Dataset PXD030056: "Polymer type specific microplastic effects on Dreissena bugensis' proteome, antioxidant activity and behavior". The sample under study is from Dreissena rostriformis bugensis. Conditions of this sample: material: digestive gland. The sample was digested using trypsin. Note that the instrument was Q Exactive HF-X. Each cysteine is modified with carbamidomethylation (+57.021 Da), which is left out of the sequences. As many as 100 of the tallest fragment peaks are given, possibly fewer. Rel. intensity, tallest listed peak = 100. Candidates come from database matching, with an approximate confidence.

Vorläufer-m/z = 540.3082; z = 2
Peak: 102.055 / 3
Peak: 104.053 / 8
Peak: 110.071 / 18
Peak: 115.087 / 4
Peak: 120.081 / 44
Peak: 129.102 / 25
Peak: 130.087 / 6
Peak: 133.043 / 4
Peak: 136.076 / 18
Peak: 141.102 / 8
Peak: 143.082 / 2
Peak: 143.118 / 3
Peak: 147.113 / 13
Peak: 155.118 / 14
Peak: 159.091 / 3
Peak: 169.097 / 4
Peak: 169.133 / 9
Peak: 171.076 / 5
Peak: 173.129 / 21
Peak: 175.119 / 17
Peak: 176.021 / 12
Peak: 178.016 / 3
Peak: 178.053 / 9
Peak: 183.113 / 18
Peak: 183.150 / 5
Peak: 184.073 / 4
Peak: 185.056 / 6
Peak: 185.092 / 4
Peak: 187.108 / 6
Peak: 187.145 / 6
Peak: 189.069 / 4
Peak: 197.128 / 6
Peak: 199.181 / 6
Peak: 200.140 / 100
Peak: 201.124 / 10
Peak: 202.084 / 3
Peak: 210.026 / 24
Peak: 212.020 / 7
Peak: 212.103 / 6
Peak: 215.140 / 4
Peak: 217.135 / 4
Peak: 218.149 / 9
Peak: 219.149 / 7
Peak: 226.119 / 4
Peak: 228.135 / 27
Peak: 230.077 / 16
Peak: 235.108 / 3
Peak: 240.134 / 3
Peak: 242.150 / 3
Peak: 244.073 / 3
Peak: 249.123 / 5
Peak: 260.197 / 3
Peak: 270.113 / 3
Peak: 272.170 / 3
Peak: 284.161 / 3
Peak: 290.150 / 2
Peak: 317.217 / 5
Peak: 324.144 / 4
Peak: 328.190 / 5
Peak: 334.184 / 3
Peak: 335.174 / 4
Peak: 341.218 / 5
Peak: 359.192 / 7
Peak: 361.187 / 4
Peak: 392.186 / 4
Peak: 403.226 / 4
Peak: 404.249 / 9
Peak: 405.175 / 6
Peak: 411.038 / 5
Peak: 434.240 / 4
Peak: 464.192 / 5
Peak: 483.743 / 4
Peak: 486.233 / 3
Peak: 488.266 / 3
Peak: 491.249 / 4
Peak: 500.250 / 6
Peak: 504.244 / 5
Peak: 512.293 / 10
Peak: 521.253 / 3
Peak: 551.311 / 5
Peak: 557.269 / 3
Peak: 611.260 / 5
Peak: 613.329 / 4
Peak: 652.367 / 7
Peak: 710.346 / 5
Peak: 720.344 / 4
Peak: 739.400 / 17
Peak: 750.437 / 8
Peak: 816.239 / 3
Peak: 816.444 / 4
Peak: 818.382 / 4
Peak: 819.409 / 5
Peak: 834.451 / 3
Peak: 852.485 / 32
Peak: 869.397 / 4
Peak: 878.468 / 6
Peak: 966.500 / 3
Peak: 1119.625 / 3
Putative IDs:
* NILSTFSVAK | high
PTMs: none; Molecular formula: C49H82N12O15; Cleavages seen: 8 of 9; Observed mass: 1078.602 Da
Identified fragments: 120.081 imm. F | 129.102 y1-H2O+ | 130.087 y1-NH3+ | 147.113 y1+ | 200.140 a2+ | 201.124 y2-NH3+ | 218.149 y2+ | 228.135 b2+ | 317.217 y3+ | 341.218 b3+ | 404.249 y4+ | 551.311 y5+ | 652.367 y6+ | 739.400 y7+ | 852.485 y8+